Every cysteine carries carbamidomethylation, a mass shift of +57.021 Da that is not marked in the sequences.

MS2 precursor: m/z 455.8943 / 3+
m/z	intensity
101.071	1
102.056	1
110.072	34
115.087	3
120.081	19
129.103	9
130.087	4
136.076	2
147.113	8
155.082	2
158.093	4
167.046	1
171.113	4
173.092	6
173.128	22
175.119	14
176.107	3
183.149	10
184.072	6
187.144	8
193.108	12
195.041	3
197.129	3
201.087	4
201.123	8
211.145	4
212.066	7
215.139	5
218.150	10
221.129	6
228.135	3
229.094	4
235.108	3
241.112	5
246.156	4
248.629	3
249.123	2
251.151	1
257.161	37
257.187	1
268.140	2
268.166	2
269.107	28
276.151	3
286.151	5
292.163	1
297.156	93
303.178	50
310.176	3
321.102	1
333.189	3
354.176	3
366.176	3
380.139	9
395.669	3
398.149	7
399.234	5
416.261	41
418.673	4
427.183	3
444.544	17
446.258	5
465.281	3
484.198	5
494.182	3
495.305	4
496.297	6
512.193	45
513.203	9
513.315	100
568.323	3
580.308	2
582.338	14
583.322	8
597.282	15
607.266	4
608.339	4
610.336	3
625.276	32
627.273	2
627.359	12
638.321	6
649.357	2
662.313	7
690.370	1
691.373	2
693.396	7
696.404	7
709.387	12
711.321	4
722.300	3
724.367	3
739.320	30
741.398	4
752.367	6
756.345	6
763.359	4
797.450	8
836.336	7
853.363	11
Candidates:
#1 HMEGGLNNPLGAR (prob. 0.99)
Mods: none
Chemical formula: C56H92N20O18S
Precursor mass error: -0.6 ppm
From protein: L,D-TPase catalytic domain-containing protein (LMG27198_02180, A0A9W6GQM9)
Order not fixed by the main ion series: H1-M2
Identified fragments: y(1) (175.119), y(2) (246.156), y(3) (303.178), y(4) (416.261), y(5) (513.315), y(5) 2+ (257.161), y(6) (627.359), y(7) (741.398), b(2) (269.107), b(3) (398.149), b(5) (512.193), b(6) (625.276), b(7) (739.320), b(8) (853.363), b(8) 2+ (427.183), y(1)-NH3 (158.093), y(3)-NH3 (286.151), y(4)-NH3 (399.234), y(6)-NH3 (610.336), y(7)-NH3 (724.367), b(3)-H2O (380.139), b(5)-H2O (494.182), b(6)-H2O (607.266), b(8)-NH3 (836.336), b(8)-NH3 2+ (418.673), a(2) (241.112), a(5) (484.198), a(6) (597.282), a(7) (711.321), int. GL (171.113), int. PL-CO (183.149), int. PL (211.145), int. LN (228.135), int. NN (229.094), int. PLG (268.166), imm E (102.056), imm H (110.072)

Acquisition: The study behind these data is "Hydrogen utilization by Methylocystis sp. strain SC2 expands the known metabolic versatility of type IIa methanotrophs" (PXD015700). Sample source (organism): Methylocystis hydrogenophila. Sample details: strain: SC2; material: cells. Protease used: trypsin. Measurements were performed with Q Exactive as the instrument.